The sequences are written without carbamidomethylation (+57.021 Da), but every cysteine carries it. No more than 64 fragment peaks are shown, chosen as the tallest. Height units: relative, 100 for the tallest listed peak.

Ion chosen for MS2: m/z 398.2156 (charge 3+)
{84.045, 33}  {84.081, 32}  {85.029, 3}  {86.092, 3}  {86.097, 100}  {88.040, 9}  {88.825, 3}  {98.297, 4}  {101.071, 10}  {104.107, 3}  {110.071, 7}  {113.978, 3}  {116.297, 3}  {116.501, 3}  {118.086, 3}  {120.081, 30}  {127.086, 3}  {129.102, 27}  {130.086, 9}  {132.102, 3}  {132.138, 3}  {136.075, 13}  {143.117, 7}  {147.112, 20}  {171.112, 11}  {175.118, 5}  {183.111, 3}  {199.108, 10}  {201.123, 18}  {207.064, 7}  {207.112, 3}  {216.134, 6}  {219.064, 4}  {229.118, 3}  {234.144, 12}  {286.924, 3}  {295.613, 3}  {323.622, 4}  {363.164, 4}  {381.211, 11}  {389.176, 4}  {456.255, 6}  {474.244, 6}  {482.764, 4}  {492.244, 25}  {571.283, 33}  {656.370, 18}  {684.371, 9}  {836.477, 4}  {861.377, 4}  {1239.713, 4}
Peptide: DLREGLQFSK (confident)
Molecular formula: C52H85N15O17
Theoretical neutral mass: 1191.6248 Da
Error: +0.2 ppm
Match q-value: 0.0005
Observed mass: 1191.625 Da
Fragment matches: {"147.112": "y1", "234.144": "y2", "381.211": "y3", "482.764": "y8 2+", "229.118": "b2", "571.283": "b5", "684.371": "b6", "129.102": "y1-H2O", "130.086": "y1-NH3", "216.134": "y2-H2O", "492.244": "y4-NH3", "88.040": "a1", "201.123": "a2", "656.370": "a6", "143.117": "internal GL-CO", "171.112": "internal GL", "363.164": "internal QFS", "456.255": "internal LREG", "84.045": "Imm-E-H2O", "84.081": "Imm-K-NH3", "86.097": "Imm-L/I", "101.071": "Imm-Q", "120.081": "Imm-F"}

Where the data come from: Sample organism: Arabidopsis thaliana. Cleaved with trypsin. MS/MS acquired on Q Exactive. Processing: isotope clusters collapsed and converted to charge 1; other peaks left as measured.